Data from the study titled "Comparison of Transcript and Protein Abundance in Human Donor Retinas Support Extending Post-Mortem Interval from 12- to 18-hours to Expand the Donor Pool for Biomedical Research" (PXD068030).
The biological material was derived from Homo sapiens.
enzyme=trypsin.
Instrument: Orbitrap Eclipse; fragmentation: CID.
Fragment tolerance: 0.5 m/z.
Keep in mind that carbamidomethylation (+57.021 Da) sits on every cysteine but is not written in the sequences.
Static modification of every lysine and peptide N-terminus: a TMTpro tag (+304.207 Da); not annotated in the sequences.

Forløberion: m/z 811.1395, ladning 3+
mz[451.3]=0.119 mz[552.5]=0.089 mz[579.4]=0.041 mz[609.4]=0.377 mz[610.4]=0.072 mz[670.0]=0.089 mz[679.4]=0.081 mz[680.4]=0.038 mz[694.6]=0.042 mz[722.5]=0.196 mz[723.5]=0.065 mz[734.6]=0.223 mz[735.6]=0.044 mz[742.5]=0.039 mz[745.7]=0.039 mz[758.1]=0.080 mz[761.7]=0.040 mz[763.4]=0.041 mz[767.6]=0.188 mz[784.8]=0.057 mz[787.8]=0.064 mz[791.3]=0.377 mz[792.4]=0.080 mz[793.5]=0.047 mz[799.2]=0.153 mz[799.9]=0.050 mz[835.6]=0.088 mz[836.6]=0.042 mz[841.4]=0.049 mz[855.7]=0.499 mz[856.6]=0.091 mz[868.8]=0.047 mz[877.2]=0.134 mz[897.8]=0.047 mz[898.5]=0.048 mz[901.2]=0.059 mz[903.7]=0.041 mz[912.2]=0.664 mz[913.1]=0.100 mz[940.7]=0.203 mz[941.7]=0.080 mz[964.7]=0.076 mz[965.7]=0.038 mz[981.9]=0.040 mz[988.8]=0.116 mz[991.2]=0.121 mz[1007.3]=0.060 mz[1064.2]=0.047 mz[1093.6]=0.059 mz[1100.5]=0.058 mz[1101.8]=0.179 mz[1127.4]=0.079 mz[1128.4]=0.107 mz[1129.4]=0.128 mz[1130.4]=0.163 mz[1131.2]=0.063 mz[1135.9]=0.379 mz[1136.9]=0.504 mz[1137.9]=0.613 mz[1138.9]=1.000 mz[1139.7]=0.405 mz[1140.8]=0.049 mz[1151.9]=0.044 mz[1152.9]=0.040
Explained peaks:
- 451.3: y1+
- 552.5: y2+
- 609.4: y3+
- 722.5: y4+
- 835.6: y5+
- 964.7: y6+
- 1093.6: y7+
- 877.2: y10++
- 1007.3: y12++
- 679.4: b3+
- 670.0: b6++
- 734.6: b7++
- 799.2: b8++
- 855.7: b9++
- 912.2: b10++
- 940.7: b11++
- 991.2: b12++
- 610.4: y3+ 13C
- 680.4: b3+ 13C
- 723.5: y4+ 13C
- 836.6: y5+ 13C
- 965.7: y6+ 13C
Proposed sequence: NMEINKEELLGTK, probability 99%
Molecular formula: C88[13C]21H186N20[15N]6O32S
Calculated monoisotopic mass: 2430.3974 Da
Precursor mass error: -0.3 ppm
Intensity explained: 38%
Bond coverage: 9 of 12
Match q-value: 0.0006
Measured neutral mass: 2430.397 Da
Residues whose order the peaks leave open: M2-E3, I4-K6